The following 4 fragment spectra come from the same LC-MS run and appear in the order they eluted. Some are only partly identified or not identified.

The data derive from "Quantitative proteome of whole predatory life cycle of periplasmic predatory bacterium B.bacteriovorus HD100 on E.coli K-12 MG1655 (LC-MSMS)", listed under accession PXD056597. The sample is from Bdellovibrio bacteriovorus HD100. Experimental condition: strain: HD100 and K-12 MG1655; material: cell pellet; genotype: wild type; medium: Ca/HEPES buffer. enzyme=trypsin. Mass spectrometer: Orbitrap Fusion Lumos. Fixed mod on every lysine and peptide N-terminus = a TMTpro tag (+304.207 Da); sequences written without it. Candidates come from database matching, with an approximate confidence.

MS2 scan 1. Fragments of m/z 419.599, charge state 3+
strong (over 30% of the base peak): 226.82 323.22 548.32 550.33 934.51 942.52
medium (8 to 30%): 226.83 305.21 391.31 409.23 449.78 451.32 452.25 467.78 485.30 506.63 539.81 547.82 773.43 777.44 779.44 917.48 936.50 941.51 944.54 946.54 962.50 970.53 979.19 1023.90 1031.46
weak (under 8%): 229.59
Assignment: unidentified

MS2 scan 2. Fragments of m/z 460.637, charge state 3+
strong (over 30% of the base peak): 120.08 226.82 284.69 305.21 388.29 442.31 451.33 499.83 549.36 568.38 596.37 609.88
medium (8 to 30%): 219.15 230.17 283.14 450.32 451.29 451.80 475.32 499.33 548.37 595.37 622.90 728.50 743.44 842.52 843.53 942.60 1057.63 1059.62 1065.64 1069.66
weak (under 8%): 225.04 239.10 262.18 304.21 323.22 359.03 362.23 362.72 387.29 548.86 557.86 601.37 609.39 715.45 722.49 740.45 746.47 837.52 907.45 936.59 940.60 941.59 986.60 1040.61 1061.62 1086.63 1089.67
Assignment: no peptide assigned

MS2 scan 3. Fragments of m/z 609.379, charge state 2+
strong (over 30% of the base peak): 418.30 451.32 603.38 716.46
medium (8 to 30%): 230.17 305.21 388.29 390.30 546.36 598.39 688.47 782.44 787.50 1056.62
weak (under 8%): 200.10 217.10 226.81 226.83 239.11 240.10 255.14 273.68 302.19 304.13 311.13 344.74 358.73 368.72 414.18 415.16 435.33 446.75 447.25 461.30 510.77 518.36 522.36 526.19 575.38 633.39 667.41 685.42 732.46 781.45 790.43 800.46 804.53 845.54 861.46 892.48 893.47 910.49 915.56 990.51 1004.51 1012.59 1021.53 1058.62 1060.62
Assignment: LTNVLTPR
ID confidence: possible
Matched peaks:
y(2)-17: 255.14
tag ion: 305.21
a(1): 390.30
b(1): 418.30
b(3): 633.39
b(4): 732.46
y(7): 800.46
b(5): 845.54

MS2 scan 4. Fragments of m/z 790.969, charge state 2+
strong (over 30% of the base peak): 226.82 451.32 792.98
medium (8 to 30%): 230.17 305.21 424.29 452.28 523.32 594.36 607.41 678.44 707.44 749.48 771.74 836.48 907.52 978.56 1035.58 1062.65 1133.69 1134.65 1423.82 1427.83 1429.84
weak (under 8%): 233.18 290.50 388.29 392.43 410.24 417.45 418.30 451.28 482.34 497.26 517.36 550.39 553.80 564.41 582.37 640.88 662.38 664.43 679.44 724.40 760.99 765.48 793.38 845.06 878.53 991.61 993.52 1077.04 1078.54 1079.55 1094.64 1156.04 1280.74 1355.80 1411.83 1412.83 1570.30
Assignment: not identified